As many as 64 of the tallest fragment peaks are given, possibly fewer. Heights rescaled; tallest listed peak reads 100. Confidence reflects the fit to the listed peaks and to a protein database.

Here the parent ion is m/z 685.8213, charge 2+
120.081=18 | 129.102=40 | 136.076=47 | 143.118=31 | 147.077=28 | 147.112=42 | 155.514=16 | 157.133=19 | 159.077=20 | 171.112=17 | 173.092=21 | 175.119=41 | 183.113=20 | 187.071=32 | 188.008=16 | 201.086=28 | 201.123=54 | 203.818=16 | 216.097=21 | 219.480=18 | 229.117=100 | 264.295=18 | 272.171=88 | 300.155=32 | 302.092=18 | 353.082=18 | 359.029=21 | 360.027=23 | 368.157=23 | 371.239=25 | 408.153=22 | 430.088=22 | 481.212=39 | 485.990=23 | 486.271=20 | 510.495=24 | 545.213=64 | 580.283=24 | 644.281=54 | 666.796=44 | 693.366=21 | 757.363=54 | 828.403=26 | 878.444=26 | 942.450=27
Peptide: LDAENAIVHM(ox)GGQ
Confidence in the match: 99%
Modifications: oxidation on M10
Chemical formula: C56H91N17O21S
Monoisotopic mass: 1369.6296 Da
Precursor mass error: -1.1 ppm
Share of listed intensity explained: 43%
Bond coverage: 9 of 12
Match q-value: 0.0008
Protein: Nucleolysin TIAR (TIAL1, Q01085)
Residues: 149-161
Taxon: Homo sapiens
Termini: one end was not made by the enzyme
Peak assignments: {"y1": 147.077, "y2-NH3": 187.071, "a2": 201.123, "b2": 229.117, "b3": 300.155, "y4": 408.153, "y5-CH4SO": 481.212, "y5": 545.213, "y6-CH4SO": 580.283, "y6": 644.281, "y7-CH4SO": 693.366, "y7": 757.363, "y8": 828.403, "y9-CH4SO": 878.444, "y9": 942.450}

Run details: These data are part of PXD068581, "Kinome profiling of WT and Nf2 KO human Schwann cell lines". Sampled organism(s): Homo sapiens. Experimental condition: strain: hTERT ipn02.3 2lambda Schwann cell line; material: cultured Schwann cells; genotype: NF2 knockout; clone: NF2 knockout clone 3; medium: DMEM with 10% fetal bovine serum; extract: multiplexed kinase inhibitor bead (MIB) enrichment. Enzymatic digestion was performed using trypsin. The instrument in this experiment was Q Exactive HF; ions were fragmented by HCD.